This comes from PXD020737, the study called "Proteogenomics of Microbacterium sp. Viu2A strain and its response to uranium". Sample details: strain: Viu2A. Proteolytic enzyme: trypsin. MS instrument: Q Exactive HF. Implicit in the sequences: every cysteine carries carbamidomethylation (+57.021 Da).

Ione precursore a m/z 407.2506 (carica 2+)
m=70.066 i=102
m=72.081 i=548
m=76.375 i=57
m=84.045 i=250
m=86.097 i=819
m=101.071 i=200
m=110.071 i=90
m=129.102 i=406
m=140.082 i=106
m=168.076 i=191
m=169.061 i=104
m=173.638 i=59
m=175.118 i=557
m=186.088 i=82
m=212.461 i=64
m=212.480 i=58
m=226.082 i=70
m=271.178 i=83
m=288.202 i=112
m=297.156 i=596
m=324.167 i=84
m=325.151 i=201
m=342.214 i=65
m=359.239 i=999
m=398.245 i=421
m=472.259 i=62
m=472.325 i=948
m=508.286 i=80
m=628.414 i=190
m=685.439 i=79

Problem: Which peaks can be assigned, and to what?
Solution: 175.12 y1, 288.20 y2, 359.24 y3, 472.33 y4, 628.41 y6, 685.44 y7, 186.09 b2, 271.18 y2-NH3, 342.21 y3-NH3, 168.08 b2-H2O, 169.06 b2-NH3, 226.08 b3-NH3, 324.17 b4-H2O, 325.15 b4-NH3, 508.29 b6-H2O, 101.07 a1, 398.25 precursor-H2O^2+, 72.08 immonium V, 84.05 immonium Q-NH3, 86.10 immonium L/I

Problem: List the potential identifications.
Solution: QGGVIAIR
Match probability: 99%
Alternatives: none